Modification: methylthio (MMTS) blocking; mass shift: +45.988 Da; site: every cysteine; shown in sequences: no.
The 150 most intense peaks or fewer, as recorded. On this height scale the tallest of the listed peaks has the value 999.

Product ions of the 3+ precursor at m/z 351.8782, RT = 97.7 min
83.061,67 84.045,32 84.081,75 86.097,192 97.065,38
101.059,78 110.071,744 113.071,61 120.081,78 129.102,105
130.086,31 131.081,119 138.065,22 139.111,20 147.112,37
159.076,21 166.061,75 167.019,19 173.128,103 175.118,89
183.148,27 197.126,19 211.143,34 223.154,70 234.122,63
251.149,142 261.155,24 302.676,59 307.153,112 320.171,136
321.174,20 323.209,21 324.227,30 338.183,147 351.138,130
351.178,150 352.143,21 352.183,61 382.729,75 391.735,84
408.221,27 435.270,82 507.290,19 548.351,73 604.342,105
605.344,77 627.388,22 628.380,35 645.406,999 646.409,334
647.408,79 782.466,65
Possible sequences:
- ASLHPLLFR 99%
Formula: C50H80N14O11
Error: -0.3 ppm
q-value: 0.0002
From protein: ATP-dependent helicase FUN30 (FUN30, P31380)
Residues: 874-882
Organism: Saccharomyces cerevisiae
Neutral mass: 1052.613 Da
Residues whose order the peaks leave open: A1-S2, L7-F8
Peak annotations:
86.097: L/I immonium
110.071: H immonium
120.081: F immonium
131.081: a2
159.076: b2
175.118: y1
183.148: internal PL-CO
211.143: internal PL
223.154: internal LH-CO
251.149: internal LH
320.171: internal SLH-H2O
321.174: internal SLH-H2O M+1
323.209: y5^2+
324.227: internal PLL
338.183: internal SLH
391.735: y6^2+
435.270: y3
548.351: y4
628.380: y5-NH3
645.406: y5
646.409: y5 M+1
647.408: y5 M+2
782.466: y6

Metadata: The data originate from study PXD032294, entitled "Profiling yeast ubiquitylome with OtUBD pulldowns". The specimen is from Saccharomyces cerevisiae. The sample: material: whole cell lysate, affinity pulldown eluate; medium: YPD; time: mid-exponential phase. The proteins were cleaved with trypsin. The spectra were recorded on Q Exactive.